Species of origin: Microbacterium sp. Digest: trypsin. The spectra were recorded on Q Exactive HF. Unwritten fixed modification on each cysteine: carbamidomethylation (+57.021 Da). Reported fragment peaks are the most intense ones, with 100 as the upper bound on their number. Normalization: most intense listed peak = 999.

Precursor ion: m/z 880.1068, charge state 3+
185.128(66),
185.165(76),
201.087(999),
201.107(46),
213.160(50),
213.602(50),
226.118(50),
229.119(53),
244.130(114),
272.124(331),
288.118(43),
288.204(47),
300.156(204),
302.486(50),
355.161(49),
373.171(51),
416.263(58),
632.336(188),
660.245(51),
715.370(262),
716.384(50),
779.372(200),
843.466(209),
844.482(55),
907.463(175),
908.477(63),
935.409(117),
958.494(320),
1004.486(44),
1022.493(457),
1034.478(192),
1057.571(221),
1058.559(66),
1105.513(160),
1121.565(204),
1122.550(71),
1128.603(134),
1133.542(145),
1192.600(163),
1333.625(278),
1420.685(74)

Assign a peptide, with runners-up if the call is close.
AEATDGDKFVALDLAVDKM[Oxidation]SEQLR, 99%

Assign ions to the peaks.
{"y2": 288.204, "y3": 416.263, "y5": 632.336, "y6": 779.372, "y7": 907.463, "y8": 1022.493, "y9": 1121.565, "y10": 1192.600, "b2": 201.087, "b3": 272.124, "b4": 373.171, "b7": 660.245, "b9": 935.409, "b10": 1034.478, "b11": 1105.513, "b13": 1333.625, "y6-64": 715.370, "y7-64": 843.466, "y8-64": 958.494, "y8-18": 1004.486, "y10-64": 1128.603, "b4-18": 355.161, "a3": 244.130, "AL internal": 185.128, "LD internal": 229.119, "ATD internal": 288.118, "ALD internal": 300.156}

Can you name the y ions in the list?
y2, y3, y5, y6, y7, y8, y9 and y10.

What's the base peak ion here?
That peak, m/z 201.087, is b2: the first 2 residues (AE), charge 1+.

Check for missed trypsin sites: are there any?
The peptide has 2, after K8 and K18.